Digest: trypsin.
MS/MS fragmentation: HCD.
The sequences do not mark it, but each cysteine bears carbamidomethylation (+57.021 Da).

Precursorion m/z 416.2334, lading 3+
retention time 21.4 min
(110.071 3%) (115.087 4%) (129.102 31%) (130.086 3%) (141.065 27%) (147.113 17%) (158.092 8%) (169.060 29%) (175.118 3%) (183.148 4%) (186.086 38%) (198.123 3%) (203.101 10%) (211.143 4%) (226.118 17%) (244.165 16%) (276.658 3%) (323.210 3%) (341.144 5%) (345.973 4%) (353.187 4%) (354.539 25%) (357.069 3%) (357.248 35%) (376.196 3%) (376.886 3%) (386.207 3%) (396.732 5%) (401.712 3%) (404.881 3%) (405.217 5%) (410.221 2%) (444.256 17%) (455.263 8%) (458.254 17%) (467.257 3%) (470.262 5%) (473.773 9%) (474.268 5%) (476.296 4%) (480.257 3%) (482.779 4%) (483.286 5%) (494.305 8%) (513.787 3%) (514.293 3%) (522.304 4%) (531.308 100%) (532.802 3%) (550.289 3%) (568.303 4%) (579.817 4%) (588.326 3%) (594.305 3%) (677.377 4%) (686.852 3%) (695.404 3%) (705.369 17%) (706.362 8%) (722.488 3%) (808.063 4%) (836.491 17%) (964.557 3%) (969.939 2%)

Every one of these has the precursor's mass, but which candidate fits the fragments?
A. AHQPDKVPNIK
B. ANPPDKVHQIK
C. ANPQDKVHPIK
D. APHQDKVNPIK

C, peptide ANPQDKVHPIK. Matches (b and y ions) = 2 for A, 6 for B, 9 for C and 3 for D.

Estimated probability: 0.99
What each peak is: {"y1": 147.113, "y3": 357.248, "y4": 494.305, "y7": 836.491, "y8": 964.557, "y8^2": 482.779, "y9^2": 531.308, "y9^3": 354.539, "y10^2": 588.326, "b2": 186.086, "y1-H2O": 129.102, "y1-NH3": 130.086, "y4-H2O": 476.296, "y8-H2O^2": 473.773, "y8-NH3^2": 474.268, "y9-H2O^2": 522.304, "y10-NH3^2": 579.817, "b2-NH3": 169.060, "a2": 158.092, "int. PI-CO": 183.148, "int. PQ-CO": 198.123, "int. PI": 211.143, "int. PQ": 226.118, "int. PQD": 341.144, "int. DKVH": 480.257, "int. PQDKV": 568.303, "int. PQDKVH": 705.369, "H immonium": 110.071}